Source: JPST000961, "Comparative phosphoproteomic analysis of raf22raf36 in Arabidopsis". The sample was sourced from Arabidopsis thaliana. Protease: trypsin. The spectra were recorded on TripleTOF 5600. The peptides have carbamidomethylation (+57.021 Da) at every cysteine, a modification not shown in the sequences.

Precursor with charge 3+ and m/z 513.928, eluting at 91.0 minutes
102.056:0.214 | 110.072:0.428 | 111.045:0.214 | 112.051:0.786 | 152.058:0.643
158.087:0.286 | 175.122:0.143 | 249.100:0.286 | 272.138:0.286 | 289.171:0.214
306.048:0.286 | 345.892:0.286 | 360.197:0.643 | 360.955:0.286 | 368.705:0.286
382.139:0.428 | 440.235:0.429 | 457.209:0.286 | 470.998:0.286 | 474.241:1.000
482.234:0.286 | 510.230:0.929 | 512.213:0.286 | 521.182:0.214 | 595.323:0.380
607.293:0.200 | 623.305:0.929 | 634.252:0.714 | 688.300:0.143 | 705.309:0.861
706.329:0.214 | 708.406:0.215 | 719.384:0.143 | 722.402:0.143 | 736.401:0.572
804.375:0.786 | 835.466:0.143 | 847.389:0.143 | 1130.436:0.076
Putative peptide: KDEHLIVACNAGGR - very strong
Modifications: only the fixed ones; Molecular formula: C63H106N22O21S; Calculated monoisotopic mass: 1538.7624 Da; Matched intensity: 64%; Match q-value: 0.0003; Stretches of unproven order: D2-H4, A8-C9, A11-G13
Peak assignments: y5 474.241, b4 510.230, b5 623.305, y7 705.309, y8 804.375, y4 360.197, b6 736.401, Imm-H 110.072, int(DEH) 382.139, a5 595.323, y1-NH3 158.087, y3-NH3 272.138, b6^2+ 368.705, y5-NH3 457.209, a4 482.234, a6 708.406, Imm-E 102.056, y13^2+ 706.329, y7-NH3 688.300, y1 175.122, b6-NH3 719.384, b7 835.466